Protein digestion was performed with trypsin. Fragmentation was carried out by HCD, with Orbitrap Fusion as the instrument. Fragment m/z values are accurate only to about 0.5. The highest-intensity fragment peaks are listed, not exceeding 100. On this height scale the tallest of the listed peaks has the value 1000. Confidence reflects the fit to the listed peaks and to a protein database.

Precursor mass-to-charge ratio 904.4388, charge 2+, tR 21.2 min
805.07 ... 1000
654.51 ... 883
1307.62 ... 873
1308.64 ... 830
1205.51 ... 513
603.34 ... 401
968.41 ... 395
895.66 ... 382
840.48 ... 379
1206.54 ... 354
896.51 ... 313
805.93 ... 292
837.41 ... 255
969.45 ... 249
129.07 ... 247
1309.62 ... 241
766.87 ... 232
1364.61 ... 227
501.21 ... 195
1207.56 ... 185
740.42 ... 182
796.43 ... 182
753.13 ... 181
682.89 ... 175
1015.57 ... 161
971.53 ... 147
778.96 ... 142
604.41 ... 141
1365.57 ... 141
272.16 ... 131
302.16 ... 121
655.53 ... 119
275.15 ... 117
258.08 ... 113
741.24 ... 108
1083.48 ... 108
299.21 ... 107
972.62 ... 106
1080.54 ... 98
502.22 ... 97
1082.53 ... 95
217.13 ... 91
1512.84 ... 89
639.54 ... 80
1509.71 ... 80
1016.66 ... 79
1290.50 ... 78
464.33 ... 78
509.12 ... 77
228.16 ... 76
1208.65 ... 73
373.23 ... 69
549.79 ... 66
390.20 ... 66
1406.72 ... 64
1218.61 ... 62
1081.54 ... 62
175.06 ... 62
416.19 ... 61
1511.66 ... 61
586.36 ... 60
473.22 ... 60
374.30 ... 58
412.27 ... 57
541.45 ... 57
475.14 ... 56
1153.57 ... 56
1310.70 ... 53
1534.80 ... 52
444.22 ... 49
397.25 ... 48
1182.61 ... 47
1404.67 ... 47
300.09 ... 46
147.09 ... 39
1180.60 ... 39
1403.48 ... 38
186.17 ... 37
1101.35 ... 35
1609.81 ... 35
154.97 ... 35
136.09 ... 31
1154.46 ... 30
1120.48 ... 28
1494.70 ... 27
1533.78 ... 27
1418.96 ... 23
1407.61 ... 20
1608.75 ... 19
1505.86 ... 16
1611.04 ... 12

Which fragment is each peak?
* 147.09 = y1 +K
* 275.15 = y2 +Q
* 390.20 = y3 +D
* 603.34 = y5 +GR
* 740.42 = y6 +H
* 968.41 = y8 +PM
* 1082.53 = y9 +N
* 1153.57 = y10 +A
* 1307.62 = y12 +PG
* 654.51 = y12^2
* 1364.61 = y13 +G
* 682.89 = y13^2
* 1511.66 = y14 +F
* 1608.75 = y15 +P
* 805.07 = y15^2
* 129.07 = b2 +AG
* 444.22 = b5 +APF
* 501.21 = b6 +G
* 1205.51 = b13
* 1533.78 = b16 +GRD
* 258.08 = y2-NH3
* 373.23 = y3-NH3
* 586.36 = y5-NH3
* 1290.50 = y12-NH3
* 1494.70 = y14-NH3
* 416.19 = a5
* 473.22 = a6
* 840.48 = b10 or y16^2
* 895.66 = precursor-H2O^2
* 604.41 = y5 M+1
* 741.24 = y6 M+1
* 969.45 = y8 M+1
* 1154.46 = y10 M+1
* 1206.54 = b13 M+1
* 1308.64 = y12 M+1
* 1365.57 = y13 M+1

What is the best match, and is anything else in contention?
AGAPFGPGANPMHGRDQK - 99%

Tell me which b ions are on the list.
b2, b5, b6, b13 and b16.

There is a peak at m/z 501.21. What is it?
m/z 501.21 is b6: the first 6 residues (AGAPFG), charge 1+.